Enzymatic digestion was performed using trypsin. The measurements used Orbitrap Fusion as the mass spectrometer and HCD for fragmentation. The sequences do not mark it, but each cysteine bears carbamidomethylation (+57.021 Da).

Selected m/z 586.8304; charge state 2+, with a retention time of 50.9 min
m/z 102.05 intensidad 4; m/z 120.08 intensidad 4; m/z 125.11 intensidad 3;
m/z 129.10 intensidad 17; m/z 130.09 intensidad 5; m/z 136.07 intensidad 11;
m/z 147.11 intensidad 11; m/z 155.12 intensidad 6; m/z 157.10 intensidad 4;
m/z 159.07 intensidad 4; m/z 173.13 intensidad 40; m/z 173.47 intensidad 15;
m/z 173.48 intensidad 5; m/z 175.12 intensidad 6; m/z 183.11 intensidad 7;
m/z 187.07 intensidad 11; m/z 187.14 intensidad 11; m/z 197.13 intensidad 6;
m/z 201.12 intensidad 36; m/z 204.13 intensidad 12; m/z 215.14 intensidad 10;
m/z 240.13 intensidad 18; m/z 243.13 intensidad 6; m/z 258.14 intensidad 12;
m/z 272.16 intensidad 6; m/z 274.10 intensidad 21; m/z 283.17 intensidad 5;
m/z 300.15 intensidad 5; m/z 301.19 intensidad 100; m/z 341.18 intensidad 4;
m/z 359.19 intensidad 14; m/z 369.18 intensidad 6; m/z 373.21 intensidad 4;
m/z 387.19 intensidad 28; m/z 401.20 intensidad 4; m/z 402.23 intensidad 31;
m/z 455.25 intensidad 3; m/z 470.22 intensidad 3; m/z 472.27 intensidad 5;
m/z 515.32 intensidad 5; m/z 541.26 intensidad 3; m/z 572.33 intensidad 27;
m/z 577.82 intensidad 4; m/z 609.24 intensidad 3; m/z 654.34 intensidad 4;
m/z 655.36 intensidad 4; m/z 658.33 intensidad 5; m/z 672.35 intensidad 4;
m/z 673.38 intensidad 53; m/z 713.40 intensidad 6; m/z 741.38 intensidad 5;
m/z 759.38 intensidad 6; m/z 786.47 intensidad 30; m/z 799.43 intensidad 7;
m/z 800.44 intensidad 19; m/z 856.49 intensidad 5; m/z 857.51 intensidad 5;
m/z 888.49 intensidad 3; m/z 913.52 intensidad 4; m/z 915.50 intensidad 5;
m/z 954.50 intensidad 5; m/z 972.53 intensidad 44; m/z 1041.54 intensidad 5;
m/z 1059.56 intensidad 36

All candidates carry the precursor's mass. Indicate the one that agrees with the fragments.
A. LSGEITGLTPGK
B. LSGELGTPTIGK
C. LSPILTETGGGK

The answer is A, LSGEITGLTPGK. Matched b and y ion counts: 15 for A, 12 for B and 5 for C.

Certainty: 0.99
Annotated peaks: 102.05 [immonium E] | 129.10 [y_1-H2O] | 130.09 [y_1-NH3] | 147.11 [y_1] | 159.07 [TG internal] | 173.13 [a_2] | 183.11 [b_2-H2O] | 187.07 [GE internal] | 187.14 [IT-CO internal] | 197.13 [IT-H2O internal] | 201.12 [b_2] | 204.13 [y_2] | 215.14 [IT internal] | 240.13 [b_3-H2O] | 243.13 [EI internal] | 258.14 [b_3] | 274.10 [SGE internal] | 283.17 [y_3-H2O] | 300.15 [GEI internal] | 301.19 [y_3] | 359.19 [a_4] | 369.18 [b_4-H2O] | 373.21 [TGLT internal] | 387.19 [b_4] | 402.23 [y_4] | 515.32 [y_5] | 572.33 [y_6] | 577.82 [parent-H2O++] | 655.36 [y_7-H2O] | 658.33 [b_7] | 673.38 [y_7] | 786.47 [y_8] | 915.50 [y_9] | 972.53 [y_10] | 1059.56 [y_11]